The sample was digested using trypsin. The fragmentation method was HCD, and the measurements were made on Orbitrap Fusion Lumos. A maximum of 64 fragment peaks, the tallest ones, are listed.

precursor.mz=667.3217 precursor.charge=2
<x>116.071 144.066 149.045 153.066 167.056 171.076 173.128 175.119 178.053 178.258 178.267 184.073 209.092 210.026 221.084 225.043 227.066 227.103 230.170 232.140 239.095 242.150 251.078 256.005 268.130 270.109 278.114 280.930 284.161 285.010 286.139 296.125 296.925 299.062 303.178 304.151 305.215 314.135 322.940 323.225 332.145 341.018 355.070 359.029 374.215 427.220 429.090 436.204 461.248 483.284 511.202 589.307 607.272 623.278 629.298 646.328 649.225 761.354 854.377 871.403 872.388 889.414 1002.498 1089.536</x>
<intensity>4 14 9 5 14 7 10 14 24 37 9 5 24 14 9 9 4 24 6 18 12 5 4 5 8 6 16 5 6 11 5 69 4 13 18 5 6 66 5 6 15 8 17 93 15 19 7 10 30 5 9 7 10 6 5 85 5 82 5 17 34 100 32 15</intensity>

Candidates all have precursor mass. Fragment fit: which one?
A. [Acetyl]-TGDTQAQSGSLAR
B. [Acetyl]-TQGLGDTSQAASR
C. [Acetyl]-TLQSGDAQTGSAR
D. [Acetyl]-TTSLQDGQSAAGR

[Acetyl]-TTSLQDGQSAAGR, candidate D.

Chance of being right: 99%
Fragment annotation:
mz,ion
116.07,a1
144.07,b1
175.12,y1
227.10,b2-H2O
232.14,y2
242.15,int LQ
303.18,y3
304.15,a3
314.14,b3-H2O
332.15,b3
374.22,y4
427.22,b4-H2O
436.20,y9-H2O²⁺
461.25,y5
589.31,y6
629.30,y7-NH3
646.33,y7
761.35,y8
871.40,y9-H2O
872.39,y9-NH3
889.41,y9
1002.50,y10
1089.54,y11